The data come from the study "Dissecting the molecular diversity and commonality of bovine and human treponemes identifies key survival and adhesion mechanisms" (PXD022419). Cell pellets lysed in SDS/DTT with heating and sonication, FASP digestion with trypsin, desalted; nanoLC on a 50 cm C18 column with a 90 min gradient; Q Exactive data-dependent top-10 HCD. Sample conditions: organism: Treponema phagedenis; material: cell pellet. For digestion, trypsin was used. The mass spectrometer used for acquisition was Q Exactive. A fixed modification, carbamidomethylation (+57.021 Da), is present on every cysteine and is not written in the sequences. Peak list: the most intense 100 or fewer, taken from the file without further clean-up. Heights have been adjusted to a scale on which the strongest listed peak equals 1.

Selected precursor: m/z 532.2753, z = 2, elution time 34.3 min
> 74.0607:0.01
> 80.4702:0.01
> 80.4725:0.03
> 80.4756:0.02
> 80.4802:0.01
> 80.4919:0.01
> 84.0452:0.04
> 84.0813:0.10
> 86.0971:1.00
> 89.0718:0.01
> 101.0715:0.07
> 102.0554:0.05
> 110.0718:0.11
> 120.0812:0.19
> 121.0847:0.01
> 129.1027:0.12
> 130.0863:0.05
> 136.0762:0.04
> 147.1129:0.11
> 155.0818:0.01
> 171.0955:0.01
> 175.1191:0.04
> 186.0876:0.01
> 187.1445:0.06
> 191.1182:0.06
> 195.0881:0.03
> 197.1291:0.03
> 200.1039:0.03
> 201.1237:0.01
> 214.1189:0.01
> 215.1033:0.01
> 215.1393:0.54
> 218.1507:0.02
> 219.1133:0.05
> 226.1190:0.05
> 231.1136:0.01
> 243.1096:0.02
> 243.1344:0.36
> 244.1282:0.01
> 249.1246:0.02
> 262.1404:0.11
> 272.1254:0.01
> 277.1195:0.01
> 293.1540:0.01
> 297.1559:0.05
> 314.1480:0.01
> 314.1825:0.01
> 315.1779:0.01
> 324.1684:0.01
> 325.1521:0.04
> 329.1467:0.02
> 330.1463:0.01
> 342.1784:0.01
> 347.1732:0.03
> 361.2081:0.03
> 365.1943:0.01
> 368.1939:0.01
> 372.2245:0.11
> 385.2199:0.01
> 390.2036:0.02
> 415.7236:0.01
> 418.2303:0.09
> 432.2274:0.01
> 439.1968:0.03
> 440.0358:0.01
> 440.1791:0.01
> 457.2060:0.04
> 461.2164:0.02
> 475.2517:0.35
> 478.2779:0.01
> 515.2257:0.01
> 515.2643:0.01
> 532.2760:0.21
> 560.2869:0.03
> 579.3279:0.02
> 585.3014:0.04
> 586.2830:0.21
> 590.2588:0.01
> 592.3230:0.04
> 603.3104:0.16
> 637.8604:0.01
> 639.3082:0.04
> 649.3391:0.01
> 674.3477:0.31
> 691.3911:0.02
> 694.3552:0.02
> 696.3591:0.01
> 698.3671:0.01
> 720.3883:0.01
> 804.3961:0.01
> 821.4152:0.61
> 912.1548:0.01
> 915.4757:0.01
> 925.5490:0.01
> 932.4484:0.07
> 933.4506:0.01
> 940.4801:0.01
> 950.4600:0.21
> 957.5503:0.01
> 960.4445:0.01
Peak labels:
- imm(E-H2O), 84.05
- imm(K-NH3), 84.08
- imm(L/I), 86.10
- imm(Q), 101.07
- imm(E), 102.06
- imm(F), 120.08
- imm(F) isotope, 121.08
- y1-H2O, 129.10
- y1-NH3, 130.09
- y1, 147.11
- int QG, 186.09
- int FA-CO, 191.12
- int AQ, 200.10
- int GGV, 214.12
- int VD, 215.10
- a2, 215.14
- int FA, 219.11
- int QGG, 243.11
- b2, 243.13
- y2-H2O, 244.13
- int EF-CO, 249.12
- y2, 262.14
- int GVD, 272.13
- int EF, 277.12
- y6-H2O^2+, 293.15
- int AQGG, 314.15
- int GGVD, 329.15
- int QGGV, 342.18
- int FAQ, 347.17
- y3, 361.21
- b3, 390.20
- y4, 418.23
- y5, 475.25
- precursor^2+, 532.28
- y6-H2O, 585.30
- y6-NH3, 586.28
- y6, 603.31
- y7, 674.35
- y8-NH3, 804.40
- y8, 821.42
- y9-H2O, 932.45
- y9-H2O isotope, 933.45
- y9, 950.46
Possible sequences:
- IEFAQGGVDK | very high, 99%
Modified residues: none
Molecular formula: C47H74N12O16
Error: +1.4 ppm
Share of listed intensity explained: 82%
From protein: 3-hydroxybutyryl-CoA dehydrogenase (hbd, A0A0B7GU11)
Residues: 34-43
Measured neutral mass: 1062.536 Da
Order not shown by the fragments: none